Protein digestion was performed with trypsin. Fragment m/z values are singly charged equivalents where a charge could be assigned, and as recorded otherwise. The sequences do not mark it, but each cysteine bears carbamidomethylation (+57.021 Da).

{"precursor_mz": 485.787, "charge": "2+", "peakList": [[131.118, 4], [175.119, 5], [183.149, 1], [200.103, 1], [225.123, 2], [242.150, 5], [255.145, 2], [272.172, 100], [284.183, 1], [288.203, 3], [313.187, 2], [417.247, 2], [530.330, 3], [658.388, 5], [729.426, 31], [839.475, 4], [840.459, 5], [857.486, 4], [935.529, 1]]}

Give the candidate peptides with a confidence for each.
LQAQIELR, 99%

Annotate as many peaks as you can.
y1	175.119
y2	288.203
y3	417.247
y4	530.330
y5	658.388
y6	729.426
y7	857.486
b2	242.150
b3	313.187
y7-H2O	839.475
y7-NH3	840.459
b2-NH3	225.123

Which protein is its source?
ATP-dependent helicase brm (LOC118262304, A0A2H1W267, Spodoptera frugiperda), residues 537 to 544; the same sequence is also encoded elsewhere (other genes: 1).

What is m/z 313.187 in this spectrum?
m/z 313.187 is assigned as b3, that is, the first 3 residues (LQA), charge 1+.